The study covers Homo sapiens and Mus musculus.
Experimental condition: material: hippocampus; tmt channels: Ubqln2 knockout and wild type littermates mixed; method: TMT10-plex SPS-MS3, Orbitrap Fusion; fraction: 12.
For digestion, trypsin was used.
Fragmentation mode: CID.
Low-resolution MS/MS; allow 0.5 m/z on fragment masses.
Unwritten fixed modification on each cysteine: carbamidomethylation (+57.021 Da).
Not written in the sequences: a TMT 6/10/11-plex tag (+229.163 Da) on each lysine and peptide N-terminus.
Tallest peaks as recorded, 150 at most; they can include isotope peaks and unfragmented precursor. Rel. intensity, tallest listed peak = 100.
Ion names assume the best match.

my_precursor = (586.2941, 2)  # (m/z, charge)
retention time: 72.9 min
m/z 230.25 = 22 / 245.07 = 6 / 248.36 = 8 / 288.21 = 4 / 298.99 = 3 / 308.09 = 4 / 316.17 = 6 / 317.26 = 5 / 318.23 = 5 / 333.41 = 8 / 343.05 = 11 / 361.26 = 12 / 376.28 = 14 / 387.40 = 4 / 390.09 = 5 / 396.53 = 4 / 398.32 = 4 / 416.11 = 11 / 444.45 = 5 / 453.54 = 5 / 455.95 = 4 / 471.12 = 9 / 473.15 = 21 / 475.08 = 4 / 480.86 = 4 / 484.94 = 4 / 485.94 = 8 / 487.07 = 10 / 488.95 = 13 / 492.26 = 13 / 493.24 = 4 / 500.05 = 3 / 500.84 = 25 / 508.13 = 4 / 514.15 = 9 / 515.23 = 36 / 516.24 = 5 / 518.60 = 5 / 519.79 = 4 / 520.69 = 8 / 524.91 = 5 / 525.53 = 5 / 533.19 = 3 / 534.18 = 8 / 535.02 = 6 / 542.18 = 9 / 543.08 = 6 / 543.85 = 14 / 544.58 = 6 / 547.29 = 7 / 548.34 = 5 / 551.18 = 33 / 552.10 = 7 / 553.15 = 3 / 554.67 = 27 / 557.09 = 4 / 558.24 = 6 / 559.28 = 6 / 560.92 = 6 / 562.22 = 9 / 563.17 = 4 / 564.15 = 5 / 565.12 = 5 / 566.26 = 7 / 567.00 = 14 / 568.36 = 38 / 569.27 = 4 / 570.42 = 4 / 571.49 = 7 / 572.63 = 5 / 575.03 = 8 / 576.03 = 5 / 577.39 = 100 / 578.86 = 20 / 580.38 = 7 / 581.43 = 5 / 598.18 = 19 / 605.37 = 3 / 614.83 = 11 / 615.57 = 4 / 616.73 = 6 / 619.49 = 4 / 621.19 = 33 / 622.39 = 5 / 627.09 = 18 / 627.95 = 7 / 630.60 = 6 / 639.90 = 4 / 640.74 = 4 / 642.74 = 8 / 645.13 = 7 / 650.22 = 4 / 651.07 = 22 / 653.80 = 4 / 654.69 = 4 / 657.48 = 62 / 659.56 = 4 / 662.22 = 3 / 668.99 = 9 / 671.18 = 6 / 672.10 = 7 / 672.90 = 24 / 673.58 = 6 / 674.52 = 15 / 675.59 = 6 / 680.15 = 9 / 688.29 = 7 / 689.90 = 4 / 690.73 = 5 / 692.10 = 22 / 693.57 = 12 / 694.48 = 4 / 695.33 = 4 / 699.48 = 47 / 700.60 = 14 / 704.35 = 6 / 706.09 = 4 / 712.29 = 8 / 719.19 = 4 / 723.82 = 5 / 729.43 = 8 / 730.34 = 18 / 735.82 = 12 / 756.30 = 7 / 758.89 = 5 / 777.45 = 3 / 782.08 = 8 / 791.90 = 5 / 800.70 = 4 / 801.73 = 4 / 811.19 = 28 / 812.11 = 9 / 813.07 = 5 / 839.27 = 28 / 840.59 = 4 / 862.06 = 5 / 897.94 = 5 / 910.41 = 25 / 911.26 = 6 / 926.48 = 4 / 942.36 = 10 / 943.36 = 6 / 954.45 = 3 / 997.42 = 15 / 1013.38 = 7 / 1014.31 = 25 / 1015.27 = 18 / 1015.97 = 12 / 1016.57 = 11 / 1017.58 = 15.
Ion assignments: 361.26 is b1, 492.26 is b2, 493.24 is b2 iso1, 551.18 is y5, 552.10 is y5 iso1, 577.39 is prec-H2O²⁺, 621.19 is b3, 680.15 is y6, 692.10 is b4, 811.19 is y7, 812.11 is y7 iso1, 839.27 is b5, 910.41 is b6, 911.26 is b6 iso1, 997.42 is b7
Rank 1: MMEAFASR
Chance of being right: 0.99
Other possibilities: -
Precursor error: +0.7 ppm
Matched intensity: 22%
Measured neutral mass: 1170.574 Da
Stretches of unproven order: none